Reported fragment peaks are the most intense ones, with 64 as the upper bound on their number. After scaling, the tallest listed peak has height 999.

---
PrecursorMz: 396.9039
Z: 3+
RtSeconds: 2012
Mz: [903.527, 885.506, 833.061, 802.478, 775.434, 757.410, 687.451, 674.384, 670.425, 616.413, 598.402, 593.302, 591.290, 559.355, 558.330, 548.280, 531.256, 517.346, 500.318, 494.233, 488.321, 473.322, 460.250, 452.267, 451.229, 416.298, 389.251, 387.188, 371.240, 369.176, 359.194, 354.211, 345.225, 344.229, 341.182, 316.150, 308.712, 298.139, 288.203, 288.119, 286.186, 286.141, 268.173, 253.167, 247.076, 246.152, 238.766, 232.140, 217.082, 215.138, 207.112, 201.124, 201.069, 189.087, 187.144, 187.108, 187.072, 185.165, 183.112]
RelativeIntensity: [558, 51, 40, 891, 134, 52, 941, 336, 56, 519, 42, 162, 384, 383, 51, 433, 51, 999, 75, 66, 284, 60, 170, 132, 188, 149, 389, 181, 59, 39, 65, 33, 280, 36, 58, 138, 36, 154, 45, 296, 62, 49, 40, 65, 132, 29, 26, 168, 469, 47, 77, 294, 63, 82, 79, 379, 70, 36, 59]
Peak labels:
- y3+, 416.298
- y4+, 517.346
- y5+, 616.413
- y5++, 308.712
- y6+, 687.451
- y6++, 344.229
- y7+, 802.478
- y8+, 903.527
- y8++, 452.267
- b2+, 187.108
- y2-NH3+, 286.186
- y4-NH3+, 500.318
- y5-H2O+, 598.402
- y6-NH3+, 670.425
- internal VT-H2O, 183.112
- internal DA, 187.072
- internal TL-CO, 187.144
- internal TD-CO, 189.087
- internal VT, 201.124
- internal TL, 215.138
- internal TD, 217.082
- internal DAV, 286.141
- internal TDA, 288.119
- internal VTD-H2O, 298.139
- internal VTD, 316.150
- internal TLR, 371.240
- internal VTDA, 387.188
Peptide: SVVTDAVTLRK
Assignment confidence: 0.99
Modifications: none; Elemental formula: C51H93N15O17; Monoisotopic mass: 1187.6874 Da; Precursor mass error: +2.1 ppm; Matched intensity: 61%; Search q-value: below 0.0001; From protein: D-lactate dehydrogenase (cytochrome) (LMXM_08_29_0280, E9AM50); Observed mass: 1187.690 Da

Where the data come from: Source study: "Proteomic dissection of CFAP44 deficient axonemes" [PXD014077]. The sample material stems from Leishmania mexicana MHOM/GT/2001/U1103. Conditions of this sample: strain: MHOM/GT/2001/U1103 Cas9 T7; material: flagellar skeletons (axonemes) of promastigotes; genotype: parental (Cas9 T7); extract: detergent- and salt-insoluble flagellar skeleton fraction. The digest was prepared with trypsin. Fragmentation by HCD; spectra measured on Q Exactive.